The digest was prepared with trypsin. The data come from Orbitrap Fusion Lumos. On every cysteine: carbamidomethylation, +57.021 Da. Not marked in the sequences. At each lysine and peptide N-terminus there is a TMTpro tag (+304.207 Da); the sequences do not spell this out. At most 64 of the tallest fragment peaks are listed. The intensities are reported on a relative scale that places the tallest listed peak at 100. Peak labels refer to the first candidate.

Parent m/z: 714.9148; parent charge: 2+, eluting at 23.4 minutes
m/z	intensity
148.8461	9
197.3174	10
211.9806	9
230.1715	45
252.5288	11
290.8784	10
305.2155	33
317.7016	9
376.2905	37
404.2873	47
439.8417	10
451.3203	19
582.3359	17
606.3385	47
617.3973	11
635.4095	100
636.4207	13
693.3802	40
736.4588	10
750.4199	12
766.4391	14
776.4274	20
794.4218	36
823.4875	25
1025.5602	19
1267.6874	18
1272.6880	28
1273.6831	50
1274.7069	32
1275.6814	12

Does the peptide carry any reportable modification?
Negative.

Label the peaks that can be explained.
451.3203 -> y1, 635.4095 -> y3, 736.4588 -> y4, 823.4875 -> y5, 1025.5602 -> y7, 404.2873 -> b1, 606.3385 -> b3, 693.3802 -> b4, 794.4218 -> b5, 617.3973 -> y3-H2O, 776.4274 -> b5-H2O, 376.2905 -> a1, 305.2155 -> tag ion

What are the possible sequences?
VSDSTPSK, very high

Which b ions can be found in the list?
b1, b3, b4 and b5.